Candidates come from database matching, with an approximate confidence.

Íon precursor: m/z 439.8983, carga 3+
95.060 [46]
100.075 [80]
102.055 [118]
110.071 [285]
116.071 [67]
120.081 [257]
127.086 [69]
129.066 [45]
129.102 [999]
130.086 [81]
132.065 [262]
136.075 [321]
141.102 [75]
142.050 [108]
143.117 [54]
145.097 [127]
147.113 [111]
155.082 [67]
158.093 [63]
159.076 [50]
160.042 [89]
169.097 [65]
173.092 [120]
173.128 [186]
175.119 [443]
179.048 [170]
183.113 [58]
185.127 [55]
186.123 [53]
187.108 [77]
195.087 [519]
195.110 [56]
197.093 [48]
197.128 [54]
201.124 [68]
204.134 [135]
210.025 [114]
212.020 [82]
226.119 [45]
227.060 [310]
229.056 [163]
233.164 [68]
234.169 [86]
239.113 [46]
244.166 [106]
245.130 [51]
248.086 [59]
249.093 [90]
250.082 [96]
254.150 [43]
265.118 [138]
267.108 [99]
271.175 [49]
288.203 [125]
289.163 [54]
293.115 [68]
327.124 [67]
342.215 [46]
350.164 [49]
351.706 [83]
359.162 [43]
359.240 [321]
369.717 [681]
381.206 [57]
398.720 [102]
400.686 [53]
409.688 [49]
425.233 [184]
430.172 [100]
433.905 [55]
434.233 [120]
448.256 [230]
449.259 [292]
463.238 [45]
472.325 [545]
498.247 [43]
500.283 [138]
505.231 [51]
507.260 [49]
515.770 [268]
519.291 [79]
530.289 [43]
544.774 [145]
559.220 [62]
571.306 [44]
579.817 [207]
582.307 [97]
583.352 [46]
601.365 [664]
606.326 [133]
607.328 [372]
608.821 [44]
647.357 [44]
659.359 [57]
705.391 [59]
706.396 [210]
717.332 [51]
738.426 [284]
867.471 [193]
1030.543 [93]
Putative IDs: {"TK[Carboxymethyl]YEHELALR": "70%"}
Neutral mass: 1316.673 Da
Assignments: 102.055 imm E; 110.071 imm H; 136.075 imm Y; 158.093 y1-NH3; 175.119 y1; 271.175 y2-NH3; 288.203 y2; 342.215 y3-NH3; 359.162 b5++; 359.240 y3; 369.717 y6++; 425.233 y7-H2O++; 430.172 YEH internal; 434.233 y7++; 472.325 y4; 507.260 y8-NH3++; 515.770 y8++; 583.352 y5-H2O; 601.365 y5; 608.821 y9++; 738.426 y6; 867.471 y7; 1030.543 y8

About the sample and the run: The analysed material came from Mus musculus. The proteins had been digested by trypsin. The fragmentation method was HCD, and the measurements were made on Orbitrap Eclipse.